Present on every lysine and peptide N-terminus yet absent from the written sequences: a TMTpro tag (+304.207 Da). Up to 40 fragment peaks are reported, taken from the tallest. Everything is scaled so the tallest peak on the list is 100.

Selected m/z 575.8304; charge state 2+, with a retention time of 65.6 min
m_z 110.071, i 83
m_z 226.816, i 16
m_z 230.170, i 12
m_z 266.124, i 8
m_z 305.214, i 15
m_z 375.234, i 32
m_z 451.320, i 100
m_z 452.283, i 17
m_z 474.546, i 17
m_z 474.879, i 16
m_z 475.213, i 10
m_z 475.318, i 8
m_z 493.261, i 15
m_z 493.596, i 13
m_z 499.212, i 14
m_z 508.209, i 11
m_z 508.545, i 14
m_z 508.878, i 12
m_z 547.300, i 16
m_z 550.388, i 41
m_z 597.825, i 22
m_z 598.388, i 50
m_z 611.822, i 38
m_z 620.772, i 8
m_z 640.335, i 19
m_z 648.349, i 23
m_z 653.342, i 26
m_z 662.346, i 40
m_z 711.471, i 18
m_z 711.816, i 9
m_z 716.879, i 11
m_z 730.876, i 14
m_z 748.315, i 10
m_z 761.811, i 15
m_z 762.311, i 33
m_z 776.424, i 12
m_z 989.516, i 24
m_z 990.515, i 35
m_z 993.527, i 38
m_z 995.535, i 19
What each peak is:
mz,ion
305.214,tag ion
375.234,y3
475.318,b2
776.424,b4
Likeliest peptide: AVWDSLR
Estimated probability: 75%
Precursor neutral mass: 1149.646 Da

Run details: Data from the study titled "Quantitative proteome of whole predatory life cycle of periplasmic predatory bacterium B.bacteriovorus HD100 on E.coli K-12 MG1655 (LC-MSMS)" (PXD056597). Organism(s): Bdellovibrio bacteriovorus HD100. Recorded for this sample: strain: HD100 and K-12 MG1655; material: cell pellet; genotype: wild type; medium: Ca/HEPES buffer. Cleavage enzyme: trypsin. The mass spectrometer was Orbitrap Fusion Lumos.